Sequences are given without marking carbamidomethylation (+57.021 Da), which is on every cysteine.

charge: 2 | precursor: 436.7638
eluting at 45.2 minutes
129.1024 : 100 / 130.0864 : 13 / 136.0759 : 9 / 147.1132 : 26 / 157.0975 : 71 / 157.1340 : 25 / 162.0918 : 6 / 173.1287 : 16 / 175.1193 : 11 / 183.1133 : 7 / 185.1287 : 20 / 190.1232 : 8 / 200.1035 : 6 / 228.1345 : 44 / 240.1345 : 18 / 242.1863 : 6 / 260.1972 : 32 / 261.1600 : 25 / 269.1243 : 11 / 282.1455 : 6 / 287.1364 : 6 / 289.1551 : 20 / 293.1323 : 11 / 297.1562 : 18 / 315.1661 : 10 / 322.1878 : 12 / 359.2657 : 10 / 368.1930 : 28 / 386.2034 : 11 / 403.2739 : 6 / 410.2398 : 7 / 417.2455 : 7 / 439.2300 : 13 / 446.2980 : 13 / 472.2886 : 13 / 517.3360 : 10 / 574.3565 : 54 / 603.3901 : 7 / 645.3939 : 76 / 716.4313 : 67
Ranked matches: {"[Carbamyl]-LAAGASVLK": "99%"}
Precursor error: +0.4 ppm | Explained intensity: 63% | Order not shown by the fragments: none
Fragment matches: y1 +K (147.1132), y2 +L (260.1972), y3 +V (359.2657), y4 +S (446.2980), y5 +A (517.3360), y6 +G (574.3565), y7 +A (645.3939), y8 +A (716.4313), b1 +[Carbamyl]-L (157.0975), b2 +A (228.1345), y1-NH3 (130.0864), y2-H2O (242.1863), a1 (129.1024), internal-AAG (200.1035), internal-AGAS (287.1364), internal-GASV (315.1661)

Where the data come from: The biological source of the sample is Homo sapiens. Conditions of this sample: clinical group: histologically normal; time: adult; material: monocytes; extract: basic reversed-phase peptide fractionation; method: basic reversed-phase fractionation, LTQ Orbitrap Elite; fraction: 11. Proteins were digested with trypsin. The data were collected using HCD fragmentation.